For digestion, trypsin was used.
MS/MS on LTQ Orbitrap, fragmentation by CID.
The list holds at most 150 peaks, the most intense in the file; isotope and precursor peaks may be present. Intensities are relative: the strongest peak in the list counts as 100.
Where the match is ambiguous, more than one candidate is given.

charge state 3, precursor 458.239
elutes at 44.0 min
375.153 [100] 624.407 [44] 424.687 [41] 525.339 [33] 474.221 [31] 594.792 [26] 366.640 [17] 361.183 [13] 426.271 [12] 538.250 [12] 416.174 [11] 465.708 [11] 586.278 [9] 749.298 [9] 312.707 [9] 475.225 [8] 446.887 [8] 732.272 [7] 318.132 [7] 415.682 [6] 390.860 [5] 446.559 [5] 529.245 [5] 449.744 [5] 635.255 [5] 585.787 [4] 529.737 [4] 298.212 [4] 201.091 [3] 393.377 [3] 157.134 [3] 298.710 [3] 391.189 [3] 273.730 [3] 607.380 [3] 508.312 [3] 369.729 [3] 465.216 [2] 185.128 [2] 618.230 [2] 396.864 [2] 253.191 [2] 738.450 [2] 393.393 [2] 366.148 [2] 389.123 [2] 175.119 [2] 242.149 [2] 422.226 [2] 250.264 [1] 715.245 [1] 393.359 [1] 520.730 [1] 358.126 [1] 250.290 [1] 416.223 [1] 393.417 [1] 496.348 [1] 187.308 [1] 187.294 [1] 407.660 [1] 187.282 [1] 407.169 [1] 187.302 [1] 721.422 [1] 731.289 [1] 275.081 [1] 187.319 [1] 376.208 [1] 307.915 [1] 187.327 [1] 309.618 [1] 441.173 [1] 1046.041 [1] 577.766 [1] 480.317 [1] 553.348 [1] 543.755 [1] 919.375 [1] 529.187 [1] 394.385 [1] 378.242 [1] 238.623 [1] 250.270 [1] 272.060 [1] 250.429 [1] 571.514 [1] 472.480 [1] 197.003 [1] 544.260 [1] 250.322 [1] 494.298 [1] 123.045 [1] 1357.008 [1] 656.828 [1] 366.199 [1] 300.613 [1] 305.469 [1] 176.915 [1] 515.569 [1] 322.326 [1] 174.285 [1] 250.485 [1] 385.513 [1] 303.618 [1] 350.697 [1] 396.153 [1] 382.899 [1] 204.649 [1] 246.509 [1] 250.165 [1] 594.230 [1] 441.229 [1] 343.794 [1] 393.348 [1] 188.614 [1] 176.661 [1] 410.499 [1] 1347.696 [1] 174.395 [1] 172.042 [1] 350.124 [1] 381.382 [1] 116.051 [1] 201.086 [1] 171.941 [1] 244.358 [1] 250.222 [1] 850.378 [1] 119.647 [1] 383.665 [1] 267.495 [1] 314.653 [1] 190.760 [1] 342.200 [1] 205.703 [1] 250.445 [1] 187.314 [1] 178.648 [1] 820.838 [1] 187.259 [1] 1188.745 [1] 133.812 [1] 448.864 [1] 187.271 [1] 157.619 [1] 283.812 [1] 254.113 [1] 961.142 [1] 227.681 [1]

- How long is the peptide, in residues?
  12 amino acid residues.

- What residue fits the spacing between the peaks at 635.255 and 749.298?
  The residue matching the gap of 114.043 is asparagine (N), residue mass 114.043.

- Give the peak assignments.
  175.119 [y1], 361.183 [y3], 635.255 [y5], 318.132 [y5^2], 749.298 [y6], 375.153 [y6^2], 424.687 [y7^2], 474.221 [y8^2], 538.250 [y9^2], 594.792 [y10^2], 396.864 [y10^3], 185.128 [b2], 298.212 [b3], 426.271 [b4], 525.339 [b5], 624.407 [b6], 738.450 [b7], 618.230 [y5-17], 309.618 [y5-17^2], 731.289 [y6-18], 732.272 [y6-17], 366.148 [y6-18^2], 366.640 [y6-17^2], 415.682 [y7-18^2], 416.174 [y7-17^2], 465.216 [y8-18^2], 465.708 [y8-17^2], 529.245 [y9-18^2], 529.737 [y9-17^2], 585.787 [y10-18^2], 586.278 [y10-17^2], 508.312 [b5-17], 607.380 [b6-17], 721.422 [b7-17], 157.134 [a2], 242.149 [internal IQ], 275.081 [internal NC[Carbamidomethyl]], 389.123 [internal NC[Carbamidomethyl]N]

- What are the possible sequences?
  ALIQVVNC[Carbamidomethyl]NGER (0.99)